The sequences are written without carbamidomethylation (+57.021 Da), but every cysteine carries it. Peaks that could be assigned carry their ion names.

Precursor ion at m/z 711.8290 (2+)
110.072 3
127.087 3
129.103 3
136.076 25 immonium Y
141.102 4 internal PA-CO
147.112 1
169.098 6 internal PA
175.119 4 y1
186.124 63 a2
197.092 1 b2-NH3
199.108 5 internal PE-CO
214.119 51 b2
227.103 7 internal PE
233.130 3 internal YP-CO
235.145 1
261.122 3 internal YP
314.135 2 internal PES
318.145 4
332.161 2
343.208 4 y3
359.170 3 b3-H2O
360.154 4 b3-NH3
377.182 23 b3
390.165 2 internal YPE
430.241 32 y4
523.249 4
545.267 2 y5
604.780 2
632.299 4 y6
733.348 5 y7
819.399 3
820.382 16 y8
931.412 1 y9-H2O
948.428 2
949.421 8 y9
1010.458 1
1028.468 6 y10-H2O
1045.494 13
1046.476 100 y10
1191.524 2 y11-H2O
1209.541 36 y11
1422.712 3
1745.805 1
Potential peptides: {"NVYPESTSN(deam)SPAR": 0.99}
Molecular formula: C59H91N17O24 | Calculated monoisotopic mass: 1421.6423 Da | Explained intensity: 90% | Bond coverage: 10 of 12 | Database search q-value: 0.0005 | Order not fixed by the main ion series: N1-V2, P11-A12

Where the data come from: The sample was taken from Verticillium dahliae JR2. Recorded for this sample: strain: JR2; material: mycelium; medium: simulated xylem medium; time: 2 days; extract: GFP pull-down eluate. Cleavage enzyme: trypsin. The peptides were measured on Q Exactive HF. Fragment m/z values are singly charged equivalents where a charge could be assigned, and as recorded otherwise.